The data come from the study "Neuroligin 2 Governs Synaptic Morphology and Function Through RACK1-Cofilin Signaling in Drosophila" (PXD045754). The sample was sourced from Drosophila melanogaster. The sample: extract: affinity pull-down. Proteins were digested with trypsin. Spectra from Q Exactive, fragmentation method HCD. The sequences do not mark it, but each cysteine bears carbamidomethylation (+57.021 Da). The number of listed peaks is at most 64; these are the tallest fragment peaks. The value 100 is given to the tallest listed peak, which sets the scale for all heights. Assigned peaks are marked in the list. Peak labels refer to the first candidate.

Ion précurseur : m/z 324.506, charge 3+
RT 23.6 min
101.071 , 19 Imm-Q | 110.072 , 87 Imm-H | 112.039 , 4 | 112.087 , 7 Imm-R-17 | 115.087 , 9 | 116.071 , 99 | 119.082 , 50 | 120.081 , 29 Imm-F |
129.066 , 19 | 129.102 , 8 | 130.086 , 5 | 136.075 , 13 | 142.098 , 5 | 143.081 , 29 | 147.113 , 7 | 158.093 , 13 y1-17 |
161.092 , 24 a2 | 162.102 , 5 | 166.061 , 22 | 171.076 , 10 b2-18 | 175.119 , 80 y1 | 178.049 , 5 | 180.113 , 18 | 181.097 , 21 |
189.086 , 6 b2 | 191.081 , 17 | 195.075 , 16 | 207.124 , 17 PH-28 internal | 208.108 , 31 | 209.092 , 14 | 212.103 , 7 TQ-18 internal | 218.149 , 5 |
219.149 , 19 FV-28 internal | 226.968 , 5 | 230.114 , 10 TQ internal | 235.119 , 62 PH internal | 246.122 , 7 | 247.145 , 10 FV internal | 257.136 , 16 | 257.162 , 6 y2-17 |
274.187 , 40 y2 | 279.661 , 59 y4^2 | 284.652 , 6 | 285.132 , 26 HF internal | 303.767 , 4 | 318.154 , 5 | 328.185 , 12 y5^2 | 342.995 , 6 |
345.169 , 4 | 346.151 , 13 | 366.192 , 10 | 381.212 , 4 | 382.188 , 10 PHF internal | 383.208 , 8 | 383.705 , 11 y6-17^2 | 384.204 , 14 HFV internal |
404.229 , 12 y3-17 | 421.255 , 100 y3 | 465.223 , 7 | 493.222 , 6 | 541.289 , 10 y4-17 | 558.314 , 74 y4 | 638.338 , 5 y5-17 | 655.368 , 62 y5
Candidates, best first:
* STQPHFVR	99%
Elemental formula: C43H66N14O12 | Monoisotopic mass: 970.4985 Da | Intensity explained: 63% | Cleavages seen: 6 of 7 | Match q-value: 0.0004 | Observed mass: 970.496 Da